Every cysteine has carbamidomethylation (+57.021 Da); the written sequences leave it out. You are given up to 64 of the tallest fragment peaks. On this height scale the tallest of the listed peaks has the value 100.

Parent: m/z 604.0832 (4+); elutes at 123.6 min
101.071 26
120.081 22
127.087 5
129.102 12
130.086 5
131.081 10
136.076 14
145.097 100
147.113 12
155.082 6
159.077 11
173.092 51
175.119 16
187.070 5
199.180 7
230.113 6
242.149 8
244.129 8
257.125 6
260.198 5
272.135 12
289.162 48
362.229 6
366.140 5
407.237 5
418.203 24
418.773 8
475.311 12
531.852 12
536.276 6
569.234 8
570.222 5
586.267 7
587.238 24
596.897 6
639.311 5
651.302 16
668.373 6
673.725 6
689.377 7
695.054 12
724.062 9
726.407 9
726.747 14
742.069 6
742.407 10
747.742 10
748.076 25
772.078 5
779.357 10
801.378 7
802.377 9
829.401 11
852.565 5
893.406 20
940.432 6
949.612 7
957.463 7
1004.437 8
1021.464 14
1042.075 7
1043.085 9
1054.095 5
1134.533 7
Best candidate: TAASPIERVKLLIQNQDEM[Oxidation]LK
ID confidence: low, 50%
Alternatives: TAASPIERVKILIQNQDEM[Oxidation]IK (low, 50%)
The I/L forms fit the peaks equally well.
Observed mass: 2412.304 Da
Identified fragments, taking the likeliest candidate: y1 at 147.113, y2 at 260.198, y3 at 407.237, y4 at 536.276, y5 at 651.302, y6 at 779.357, y7 at 893.406, y8 at 1021.464, y9 at 1134.533, y17++ at 1042.075, y17+++ at 695.054, y18+++ at 724.062, y19+++ at 747.742, b2 at 173.092, b3 at 244.129, y1-H2O at 129.102, y1-NH3 at 130.086, y7-CH4SO at 829.401, y8-CH4SO at 957.463, y8-NH3 at 1004.437, b2-H2O at 155.082, a2 at 145.097, int AAS at 230.113, imm Q at 101.071, y19+++ 13C at 748.076

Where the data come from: The sample was sourced from Saccharomyces cerevisiae. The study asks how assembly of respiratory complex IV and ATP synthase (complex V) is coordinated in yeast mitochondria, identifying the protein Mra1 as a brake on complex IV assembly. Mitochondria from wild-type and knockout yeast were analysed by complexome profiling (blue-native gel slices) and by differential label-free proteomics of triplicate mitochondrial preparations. Sample conditions: material: mitochondria. The proteins were cleaved with trypsin. Spectra from Orbitrap Exploris 480.